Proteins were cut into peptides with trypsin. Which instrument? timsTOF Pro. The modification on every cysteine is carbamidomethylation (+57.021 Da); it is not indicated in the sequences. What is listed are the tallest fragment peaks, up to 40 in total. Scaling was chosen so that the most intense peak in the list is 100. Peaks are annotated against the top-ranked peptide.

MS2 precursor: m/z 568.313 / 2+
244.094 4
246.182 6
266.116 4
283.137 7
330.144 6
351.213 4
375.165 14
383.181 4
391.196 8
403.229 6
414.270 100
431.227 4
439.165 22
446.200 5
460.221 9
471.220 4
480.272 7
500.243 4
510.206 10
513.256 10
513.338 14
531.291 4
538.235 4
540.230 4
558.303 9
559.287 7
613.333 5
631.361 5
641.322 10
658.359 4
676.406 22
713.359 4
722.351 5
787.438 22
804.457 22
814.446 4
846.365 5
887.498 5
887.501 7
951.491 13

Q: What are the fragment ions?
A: 246.18 is y2, 391.20 is int(QYV), 414.27 is y4, 431.23 is int(YVPA), 439.17 is int(M[Oxidation]QY), 460.22 is b4, 513.34 is y5, 538.24 is int(M[Oxidation]QYV), 559.29 is b5-CH4SO, 676.41 is y6, 722.35 is b6, 787.44 is y7-NH3, 804.46 is y7, 887.50 is y8-CH4SO, 951.49 is y8

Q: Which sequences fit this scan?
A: LAM[Oxidation]QYVPAVK, probability 0.99